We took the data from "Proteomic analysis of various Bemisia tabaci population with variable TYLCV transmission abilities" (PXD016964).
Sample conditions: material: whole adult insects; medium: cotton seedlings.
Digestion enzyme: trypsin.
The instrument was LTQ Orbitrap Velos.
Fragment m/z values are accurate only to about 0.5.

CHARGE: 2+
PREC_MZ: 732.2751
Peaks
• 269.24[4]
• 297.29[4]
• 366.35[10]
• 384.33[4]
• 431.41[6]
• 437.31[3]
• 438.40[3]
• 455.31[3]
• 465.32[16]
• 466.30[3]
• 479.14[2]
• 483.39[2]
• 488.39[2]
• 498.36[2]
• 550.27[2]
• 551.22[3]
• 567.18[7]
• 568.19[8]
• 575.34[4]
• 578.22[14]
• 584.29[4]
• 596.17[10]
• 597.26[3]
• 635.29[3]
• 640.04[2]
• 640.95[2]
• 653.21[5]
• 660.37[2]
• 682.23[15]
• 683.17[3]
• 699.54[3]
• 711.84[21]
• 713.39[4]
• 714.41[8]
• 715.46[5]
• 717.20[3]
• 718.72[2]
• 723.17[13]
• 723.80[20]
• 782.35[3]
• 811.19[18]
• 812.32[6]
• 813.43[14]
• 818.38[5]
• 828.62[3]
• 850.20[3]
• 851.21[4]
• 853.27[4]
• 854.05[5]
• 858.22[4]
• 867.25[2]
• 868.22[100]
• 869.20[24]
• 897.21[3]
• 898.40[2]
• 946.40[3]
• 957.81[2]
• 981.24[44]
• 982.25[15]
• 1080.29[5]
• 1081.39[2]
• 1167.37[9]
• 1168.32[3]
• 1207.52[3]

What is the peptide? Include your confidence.
1. C(mmts)FSVLGEDENC(mmts)R | 0.99

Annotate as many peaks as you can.
567.18 (y4), 568.19 (a5), 578.22 (b5-18), 596.17 (b5), 597.26 (b5 13C), 635.29 (b6-18), 653.21 (b6), 682.23 (y5), 683.17 (y5 13C), 723.17 (p-18^2), 782.35 (b7), 811.19 (y6), 812.32 (y6 13C), 850.20 (y7-18), 851.21 (y7-17), 868.22 (y7), 869.20 (y7 13C), 897.21 (b8), 981.24 (y8), 982.25 (y8 13C), 1080.29 (y9), 1081.39 (y9 13C), 1167.37 (y10), 1168.32 (y10 13C)

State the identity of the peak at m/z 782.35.
The identity of the m/z 782.35 peak is b7: the first 7 residues (CFSVLGE), charge 1+.

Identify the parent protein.
Delta(3,5)-Delta(2,4)-dienoyl-CoA isomerase, mitochondrial (BEMITA_LOCUS1599, A0A9P0EWG1), residues 92 to 103.

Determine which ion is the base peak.
m/z 868.22 is assigned as y7, that is, the last 7 residues (GEDENCR), charge 1+.